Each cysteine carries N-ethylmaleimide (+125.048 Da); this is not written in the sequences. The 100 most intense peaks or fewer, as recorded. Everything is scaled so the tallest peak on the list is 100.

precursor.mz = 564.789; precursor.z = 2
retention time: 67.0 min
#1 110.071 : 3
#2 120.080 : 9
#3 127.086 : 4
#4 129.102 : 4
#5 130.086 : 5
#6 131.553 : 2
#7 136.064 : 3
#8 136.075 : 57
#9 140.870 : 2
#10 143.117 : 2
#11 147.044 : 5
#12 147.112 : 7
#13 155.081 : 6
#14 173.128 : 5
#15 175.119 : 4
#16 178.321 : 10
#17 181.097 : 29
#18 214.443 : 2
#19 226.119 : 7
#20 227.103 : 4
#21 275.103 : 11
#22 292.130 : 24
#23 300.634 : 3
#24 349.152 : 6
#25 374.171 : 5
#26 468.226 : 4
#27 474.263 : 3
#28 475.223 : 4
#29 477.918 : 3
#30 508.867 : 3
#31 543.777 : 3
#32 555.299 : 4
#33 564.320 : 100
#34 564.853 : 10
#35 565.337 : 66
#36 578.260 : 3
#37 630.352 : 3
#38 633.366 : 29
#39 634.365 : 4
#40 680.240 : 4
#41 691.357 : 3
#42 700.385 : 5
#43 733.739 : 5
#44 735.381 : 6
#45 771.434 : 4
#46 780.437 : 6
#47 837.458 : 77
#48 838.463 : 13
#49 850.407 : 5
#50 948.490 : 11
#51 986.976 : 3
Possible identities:
* YQGFPEFIK: 95%
PTMs: none
Elemental formula: C56H77N11O14
Calculated mass: 1127.5651 Da
Share of listed intensity explained: 46%
Bond coverage: 4 of 8
Observed mass: 1127.563 Da
Order not shown by the fragments: Y1-Q2, P5-I8
Peak annotations:
- 147.112: y1
- 633.366: y5
- 780.437: y6
- 837.458: y7
- 292.130: b2
- 349.152: b3
- 129.102: y1-H2O
- 130.086: y1-NH3
- 948.490: y8-NH3
- 474.263: y8-H2O++
- 275.103: b2-NH3
- 227.103: PE internal
- 374.171: FPE internal
- 120.080: imm. F
- 136.075: imm. Y
- 634.365: y5 13C
- 838.463: y7 13C

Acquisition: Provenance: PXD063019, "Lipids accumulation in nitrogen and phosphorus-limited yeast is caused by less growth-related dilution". Species in the dataset: Yarrowia lipolytica and Rhodotorula toruloides. Conditions of this sample: strain: IFO0880; material: cells; method: label-free data-dependent acquisition, Orbitrap Fusion Lumos. The digestion used trypsin. The peptide ions were fragmented by HCD.